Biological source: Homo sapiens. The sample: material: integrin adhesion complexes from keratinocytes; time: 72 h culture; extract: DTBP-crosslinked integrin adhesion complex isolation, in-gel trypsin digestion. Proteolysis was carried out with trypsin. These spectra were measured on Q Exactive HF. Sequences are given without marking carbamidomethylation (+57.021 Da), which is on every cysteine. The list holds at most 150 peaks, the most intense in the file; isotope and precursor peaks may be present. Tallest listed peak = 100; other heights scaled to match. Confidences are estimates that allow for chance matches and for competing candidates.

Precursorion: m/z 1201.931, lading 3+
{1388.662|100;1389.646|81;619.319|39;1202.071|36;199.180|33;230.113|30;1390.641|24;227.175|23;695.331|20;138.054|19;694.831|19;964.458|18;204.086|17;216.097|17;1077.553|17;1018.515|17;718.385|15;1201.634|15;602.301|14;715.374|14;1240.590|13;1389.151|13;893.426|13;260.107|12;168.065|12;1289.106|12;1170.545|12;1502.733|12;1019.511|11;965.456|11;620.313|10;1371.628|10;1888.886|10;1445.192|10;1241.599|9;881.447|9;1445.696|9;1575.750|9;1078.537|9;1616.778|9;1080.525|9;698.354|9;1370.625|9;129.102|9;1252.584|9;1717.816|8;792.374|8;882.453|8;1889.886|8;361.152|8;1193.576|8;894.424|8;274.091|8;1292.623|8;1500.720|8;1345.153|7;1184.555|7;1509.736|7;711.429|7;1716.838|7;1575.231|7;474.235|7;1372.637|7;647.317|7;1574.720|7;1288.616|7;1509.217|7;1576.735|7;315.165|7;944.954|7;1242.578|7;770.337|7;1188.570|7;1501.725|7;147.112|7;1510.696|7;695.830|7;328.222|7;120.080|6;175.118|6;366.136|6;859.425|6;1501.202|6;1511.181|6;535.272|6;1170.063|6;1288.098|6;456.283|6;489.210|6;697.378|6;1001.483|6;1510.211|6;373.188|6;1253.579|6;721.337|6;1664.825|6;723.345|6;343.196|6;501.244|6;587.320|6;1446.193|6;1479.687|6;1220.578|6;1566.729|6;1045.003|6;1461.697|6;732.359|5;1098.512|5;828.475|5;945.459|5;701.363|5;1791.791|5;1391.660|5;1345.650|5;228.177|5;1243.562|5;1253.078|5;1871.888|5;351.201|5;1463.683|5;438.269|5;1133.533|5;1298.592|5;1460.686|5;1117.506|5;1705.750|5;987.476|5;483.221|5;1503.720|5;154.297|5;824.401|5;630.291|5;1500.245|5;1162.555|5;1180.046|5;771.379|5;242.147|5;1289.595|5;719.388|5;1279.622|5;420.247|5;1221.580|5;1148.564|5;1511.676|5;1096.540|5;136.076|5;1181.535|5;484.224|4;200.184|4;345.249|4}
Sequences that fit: no reliable match
Observed mass: 3602.771 Da